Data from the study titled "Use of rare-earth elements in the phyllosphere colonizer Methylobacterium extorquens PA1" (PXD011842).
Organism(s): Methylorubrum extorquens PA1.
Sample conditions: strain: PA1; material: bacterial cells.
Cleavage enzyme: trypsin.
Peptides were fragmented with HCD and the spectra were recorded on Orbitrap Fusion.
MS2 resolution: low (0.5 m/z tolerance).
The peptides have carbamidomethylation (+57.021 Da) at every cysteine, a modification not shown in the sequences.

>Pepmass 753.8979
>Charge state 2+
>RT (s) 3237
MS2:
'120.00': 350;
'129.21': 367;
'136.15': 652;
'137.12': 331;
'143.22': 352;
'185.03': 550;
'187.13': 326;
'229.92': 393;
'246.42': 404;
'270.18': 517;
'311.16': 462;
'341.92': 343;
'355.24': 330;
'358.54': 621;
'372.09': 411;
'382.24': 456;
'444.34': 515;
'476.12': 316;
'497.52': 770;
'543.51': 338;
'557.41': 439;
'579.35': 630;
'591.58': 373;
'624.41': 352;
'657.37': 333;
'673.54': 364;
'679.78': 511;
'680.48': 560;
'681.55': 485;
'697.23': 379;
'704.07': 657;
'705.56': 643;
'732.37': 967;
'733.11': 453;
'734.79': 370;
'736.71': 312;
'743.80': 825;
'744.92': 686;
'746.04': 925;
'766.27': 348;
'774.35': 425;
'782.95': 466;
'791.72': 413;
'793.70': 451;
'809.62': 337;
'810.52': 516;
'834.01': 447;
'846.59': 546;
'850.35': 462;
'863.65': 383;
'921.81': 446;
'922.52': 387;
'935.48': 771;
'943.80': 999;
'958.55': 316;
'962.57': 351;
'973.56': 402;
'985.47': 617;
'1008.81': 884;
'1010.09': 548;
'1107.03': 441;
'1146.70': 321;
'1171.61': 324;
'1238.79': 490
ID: AVVTGASAGLGFETAR
Certainty: 90%
Alternatives: none
Modifications: none
Explained intensity: 15%
Bonds covered: 7 of 15
Protein match: SDR family oxidoreductase (KEC54_20445, A0A2N9AN09)
Protein positions: 19-34
Species: Methylorubrum extorquens
Stretches of unproven order: A1-V3, T4-A6, G11-T14, A15-R16
Assignments:
246.42	y2
680.48	y6
793.70	y7
850.35	y8
921.81	y9
1008.81	y10
270.18	b3
657.37	b8
143.22	a2
120.00	F immonium